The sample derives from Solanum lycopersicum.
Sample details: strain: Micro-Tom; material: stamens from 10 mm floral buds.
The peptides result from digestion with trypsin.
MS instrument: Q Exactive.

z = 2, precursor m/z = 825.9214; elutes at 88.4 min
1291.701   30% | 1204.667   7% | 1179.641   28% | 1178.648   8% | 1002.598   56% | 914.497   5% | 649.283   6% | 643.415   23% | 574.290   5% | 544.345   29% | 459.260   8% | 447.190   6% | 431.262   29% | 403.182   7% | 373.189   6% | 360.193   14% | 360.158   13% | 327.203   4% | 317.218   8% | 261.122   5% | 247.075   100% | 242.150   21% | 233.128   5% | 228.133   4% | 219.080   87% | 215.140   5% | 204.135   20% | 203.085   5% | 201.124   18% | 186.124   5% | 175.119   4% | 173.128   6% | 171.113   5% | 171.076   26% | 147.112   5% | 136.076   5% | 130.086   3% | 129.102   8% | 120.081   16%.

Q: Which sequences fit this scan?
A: DMLSSDPYVVLNLGK (0.99)

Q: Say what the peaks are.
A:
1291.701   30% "y12" | 1204.667   7% "y11" | 1179.641   28% "?" | 1178.648   8% "?" | 1002.598   56% "y9" | 914.497   5% "?" | 649.283   6% "?" | 643.415   23% "y6" | 574.290   5% "?" | 544.345   29% "y5" | 459.260   8% "int PYVV" | 447.190   6% "b4" | 431.262   29% "y4" | 403.182   7% "int LSSD" | 373.189   6% "?" | 360.193   14% "int PYV" | 360.158   13% "b3" | 327.203   4% "int VLN" | 317.218   8% "y3" | 261.122   5% "int PY" | 247.075   100% "b2" | 242.150   21% "?" | 233.128   5% "int PY-CO" | 228.133   4% "int LN" | 219.080   87% "a2" | 215.140   5% "?" | 204.135   20% "y2" | 203.085   5% "?" | 201.124   18% "int LS" | 186.124   5% "y2-H2O" | 175.119   4% "?" | 173.128   6% "int LS-CO" | 171.113   5% "int LG" | 171.076   26% "?" | 147.112   5% "y1" | 136.076   5% "imm Y" | 130.086   3% "y1-NH3" | 129.102   8% "y1-H2O" | 120.081   16% "?".

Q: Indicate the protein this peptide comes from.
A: ADP-ribosylation factor GTPase-activating protein AGD12-like (LOC101267752, A0A3Q7FGZ0), residues 191 to 205.

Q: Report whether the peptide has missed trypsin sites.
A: The peptide contains none.

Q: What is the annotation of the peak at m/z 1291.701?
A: m/z 1291.701 is assigned as y12, that is, the last 12 residues (SSDPYVVLNLGK), charge 1+.

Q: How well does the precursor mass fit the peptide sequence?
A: The calculated m/z equals 825.9240; accordingly, the error equals -3.2 ppm.